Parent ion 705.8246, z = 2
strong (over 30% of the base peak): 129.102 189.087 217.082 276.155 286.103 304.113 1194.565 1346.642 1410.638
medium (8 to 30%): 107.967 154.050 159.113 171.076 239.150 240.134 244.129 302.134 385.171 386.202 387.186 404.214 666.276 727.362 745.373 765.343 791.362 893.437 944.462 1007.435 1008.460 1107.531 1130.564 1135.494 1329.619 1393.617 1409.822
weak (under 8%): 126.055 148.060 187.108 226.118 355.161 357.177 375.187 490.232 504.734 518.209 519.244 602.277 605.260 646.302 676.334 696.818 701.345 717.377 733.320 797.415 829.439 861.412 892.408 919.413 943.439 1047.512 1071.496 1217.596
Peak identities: 148.060 [y1] | 276.155 [y2] | 404.214 [y3] | 519.244 [y4] | 666.276 [y5] | 765.343 [y6] | 893.437 [y7] | 1008.460 [y8] | 504.734 [y8 2+] | 1107.531 [y9] | 1194.565 [y10] | 217.082 [b2] | 304.113 [b3] | 518.209 [b5] | 646.302 [b6] | 745.373 [b7] | 892.408 [b8] | 1007.435 [b9] | 1135.494 [b10] | 386.202 [y3-H2O] | 387.186 [y3-NH3] | 602.277 [y5-CH4SO] | 701.345 [y6-CH4SO] | 829.439 [y7-CH4SO] | 944.462 [y8-CH4SO] | 1130.564 [y10-CH4SO] | 286.103 [b3-H2O] | 385.171 [b4-H2O] | 727.362 [b7-H2O] | 943.439 [b9-CH4SO] | 1071.496 [b10-CH4SO] | 189.087 [a2] | 717.377 [a7] | 696.818 [parent-H2O 2+] | 1410.638 [parent] | 159.113 [internal-SV-CO] | 187.108 [internal-SV] | 244.129 [internal-DK] | 302.134 [internal-SVD] | 490.232 [internal-DKVM[Oxidation]]
Assignment: SESVDKVM[Oxidation]DQKE (99%)
PTMs: oxidation on M8
Elemental formula: C56H95N15O25S
Calculated mass: 1409.6344 Da
Backbone bonds with an ion: 10 of 11
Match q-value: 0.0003
Species: Homo sapiens
Neutral mass: 1409.635 Da
Order not shown by the fragments: S1-E2

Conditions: Sample from Homo sapiens. The study maps phosphorylation sites on recombinant human Sgk3 kinase purified from two expression hosts, insect Sf9 cells and human HEK 293T cells, to check stimulation loop, turn motif and hydrophobic motif phosphorylation. Each purified protein was digested with GluC and analysed by LC-MS/MS. Conditions of this sample: strain: HEK 293T cells (expression host); material: purified recombinant Sgk3 protein; extract: GluC digest. For digestion, Glu-C was used. The instrument in this experiment was Q Exactive. Multiply charged fragments may be listed at their singly charged m/z, since the data were charge-deconvoluted.